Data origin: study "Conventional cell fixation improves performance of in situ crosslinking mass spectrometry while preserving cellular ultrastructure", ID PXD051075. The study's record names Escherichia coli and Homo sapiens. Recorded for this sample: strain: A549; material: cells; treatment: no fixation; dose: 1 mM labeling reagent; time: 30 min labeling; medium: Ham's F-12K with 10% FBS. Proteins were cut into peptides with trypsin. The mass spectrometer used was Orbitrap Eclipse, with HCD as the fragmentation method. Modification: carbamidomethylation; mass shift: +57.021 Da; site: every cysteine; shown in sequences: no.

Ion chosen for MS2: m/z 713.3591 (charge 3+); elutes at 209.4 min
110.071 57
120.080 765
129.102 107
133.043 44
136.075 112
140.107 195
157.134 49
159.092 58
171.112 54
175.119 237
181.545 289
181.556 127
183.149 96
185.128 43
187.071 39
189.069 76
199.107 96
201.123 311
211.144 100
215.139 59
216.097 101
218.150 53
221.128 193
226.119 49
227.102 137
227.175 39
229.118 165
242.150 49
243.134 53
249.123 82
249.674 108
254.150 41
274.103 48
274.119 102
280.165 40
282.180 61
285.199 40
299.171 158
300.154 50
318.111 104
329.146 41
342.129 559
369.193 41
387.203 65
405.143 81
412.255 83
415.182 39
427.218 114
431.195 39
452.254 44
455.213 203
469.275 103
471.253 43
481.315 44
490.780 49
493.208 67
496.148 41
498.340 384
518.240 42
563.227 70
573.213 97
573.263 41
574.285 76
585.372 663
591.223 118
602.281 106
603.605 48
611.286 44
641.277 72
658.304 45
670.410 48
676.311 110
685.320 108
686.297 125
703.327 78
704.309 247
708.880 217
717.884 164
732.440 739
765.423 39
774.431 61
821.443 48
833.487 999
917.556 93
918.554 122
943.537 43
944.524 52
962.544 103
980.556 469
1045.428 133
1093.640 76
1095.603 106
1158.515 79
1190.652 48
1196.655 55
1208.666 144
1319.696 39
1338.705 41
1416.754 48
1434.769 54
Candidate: MGESWIPEDLFTFSPILR
P(correct): 0.99
Mods: none
Formula: C100H148N22O28S
Monoisotopic mass: 2137.0554 Da
Bonds covered: 13 of 17
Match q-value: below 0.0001
Source protein: Heme A synthase COX15 (COX15, Q7KZN9)
Organism: Homo sapiens
Neutral mass: 2137.055 Da
Assigned peaks: 175.119 [y(1)], 498.340 [y(4)], 249.674 [y(4)++], 585.372 [y(5)], 732.440 [y(6)], 833.487 [y(7)], 980.556 [y(8)], 490.780 [y(8)++], 1093.640 [y(9)], 1208.666 [y(10)], 1434.769 [y(12)], 717.884 [y(12)++], 774.431 [y(13)++], 189.069 [b(2)], 318.111 [b(3)], 405.143 [b(4)], 591.223 [b(5)], 704.309 [b(6)], 1045.428 [b(9)], 1158.515 [b(10)], 481.315 [y(4)-NH3], 962.544 [y(8)-H2O], 1190.652 [y(10)-H2O], 1319.696 [y(11)-H2O], 1416.754 [y(12)-H2O], 708.880 [y(12)-H2O++], 765.423 [y(13)-H2O++], 573.213 [b(5)-H2O], 686.297 [b(6)-H2O], 563.227 [a(5)], 676.311 [a(6)], 183.149 [IP-CO internal], 187.071 [GE internal], 199.107 [PE-CO internal], 201.123 [DL-CO internal], 211.144 [IP internal], 221.128 [FT-CO internal], 227.102 [PE internal], 227.175 [IL internal], 229.118 [DL internal], 249.123 [FT internal], 274.103 [GES internal], 274.119 [SW internal], 342.129 [PED internal], 369.193 [SWI-H2O internal], 387.203 [SWI internal], 455.213 [IPED internal], 602.281 [PEDLF internal], 703.327 [PEDLFT internal], 120.080 [immonium F], 159.092 [immonium W]